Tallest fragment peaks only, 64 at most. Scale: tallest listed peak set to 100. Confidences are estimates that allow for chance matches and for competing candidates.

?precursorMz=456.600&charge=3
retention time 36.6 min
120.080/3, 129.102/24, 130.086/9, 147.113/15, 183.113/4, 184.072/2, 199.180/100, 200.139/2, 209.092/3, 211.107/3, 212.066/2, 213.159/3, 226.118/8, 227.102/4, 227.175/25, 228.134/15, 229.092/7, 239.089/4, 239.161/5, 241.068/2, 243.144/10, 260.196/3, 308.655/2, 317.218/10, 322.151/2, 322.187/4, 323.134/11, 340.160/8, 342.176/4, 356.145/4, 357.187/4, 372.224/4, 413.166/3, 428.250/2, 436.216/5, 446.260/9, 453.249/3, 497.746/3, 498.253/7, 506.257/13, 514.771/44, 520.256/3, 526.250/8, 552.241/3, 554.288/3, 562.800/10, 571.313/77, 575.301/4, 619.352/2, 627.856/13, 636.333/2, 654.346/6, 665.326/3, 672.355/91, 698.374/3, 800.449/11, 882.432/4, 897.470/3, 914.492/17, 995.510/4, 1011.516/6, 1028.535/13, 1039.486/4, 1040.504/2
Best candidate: LIINNKPEEGLK - 0.99
Modified residues: none
Elemental formula: C61H106N16O19
Calculated mass: 1366.7820 Da
Cleavages seen: 11 of 11
Explained peaks:
- 199.180: a2
- 672.355: y6
- 571.313: y10(2+)
- 514.771: y9(2+)
- 227.175: b2
- 129.102: y1-18
- 914.492: y8
- 147.113: y1
- 228.134: IN internal
- 627.856: y11(2+)
- 506.257: y9-17(2+)
- 1028.535: y9
- 800.449: y7
- 562.800: y10-17(2+)
- 317.218: y3
- 243.144: NK internal
- 130.086: y1-17
- 446.260: y4
- 526.250: PEEGL internal
- 229.092: NN internal
- 654.346: y6-18
- 1011.516: y9-17
- 575.301: y5
- 342.176: INN internal
- 357.187: NNK internal
- 356.145: PEE internal
- 227.102: PE internal
- 897.470: y8-17
- 413.166: PEEG internal
- 209.092: PE-18 internal
- 260.196: y2
- 428.250: y4-18
- 200.139: IN-28 internal

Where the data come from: Material from Homo sapiens was analysed. Fragmented by HCD.